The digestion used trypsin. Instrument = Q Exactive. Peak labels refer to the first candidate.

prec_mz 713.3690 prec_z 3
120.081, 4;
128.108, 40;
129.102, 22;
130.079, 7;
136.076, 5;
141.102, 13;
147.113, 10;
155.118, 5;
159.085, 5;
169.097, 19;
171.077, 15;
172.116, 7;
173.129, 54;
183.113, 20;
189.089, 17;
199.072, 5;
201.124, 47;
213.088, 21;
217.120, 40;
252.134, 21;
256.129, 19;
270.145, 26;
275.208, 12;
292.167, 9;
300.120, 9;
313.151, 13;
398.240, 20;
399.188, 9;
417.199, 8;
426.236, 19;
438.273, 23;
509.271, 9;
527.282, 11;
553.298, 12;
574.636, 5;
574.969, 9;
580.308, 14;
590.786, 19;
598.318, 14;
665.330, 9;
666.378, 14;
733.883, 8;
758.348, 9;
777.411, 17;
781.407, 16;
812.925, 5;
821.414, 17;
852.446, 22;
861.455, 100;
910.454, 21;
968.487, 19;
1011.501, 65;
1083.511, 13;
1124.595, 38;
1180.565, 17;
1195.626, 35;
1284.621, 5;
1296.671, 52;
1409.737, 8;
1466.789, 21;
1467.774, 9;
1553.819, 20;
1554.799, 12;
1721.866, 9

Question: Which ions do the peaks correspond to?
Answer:
147.113 → y1+ +K
275.208 → y2+ +K
438.273 → y3+ +Y
553.298 → y4+ +D
666.378 → y5+ +L
781.407 → y6+ +D
910.454 → y7+ +E
1011.501 → y8+ +T
1124.595 → y9+ +L
1195.626 → y10+ +A
598.318 → y10++
1296.671 → y11+ +T
1409.737 → y12+ +L
1466.789 → y13+ +G
733.883 → y13++
1553.819 → y14+ +S
777.411 → y14++
812.925 → y15++ +A
861.455 → y16++ +P
201.124 → b2+ +VT
417.199 → b4+ +SE
129.102 → y1-H2O+
852.446 → y16-H2O++
183.113 → b2-H2O+
270.145 → b3-H2O+
399.188 → b4-H2O+
173.129 → a2+
141.102 → internal-PA-CO
169.097 → internal-PA
171.077 → internal-TS-H2O
189.089 → internal-TS
256.129 → internal-PAS
292.167 → internal-YK
313.151 → internal-PASG
426.236 → internal-PASGL
527.282 → internal-PASGLT
136.076 → imm(Y)

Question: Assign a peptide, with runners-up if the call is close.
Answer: VTSEPASGLTALTEDLDYKK (secure, 99%)

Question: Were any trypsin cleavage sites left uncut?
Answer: Missed after K19; count 1.

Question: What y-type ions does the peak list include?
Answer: y1, y2, y3, y4, y5, y6, y7, y8, y9, y10, y11, y12, y13, y14, y15 and y16.

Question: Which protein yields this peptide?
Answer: NuoE, NADH dehydrogenase I, E subunit (nuoE, Q57DU7), residues 189 to 208.

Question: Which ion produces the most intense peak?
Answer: Identity of m/z 861.455: y16++ - the last 16 residues (PASGLTALTEDLDYKK), charge 2+.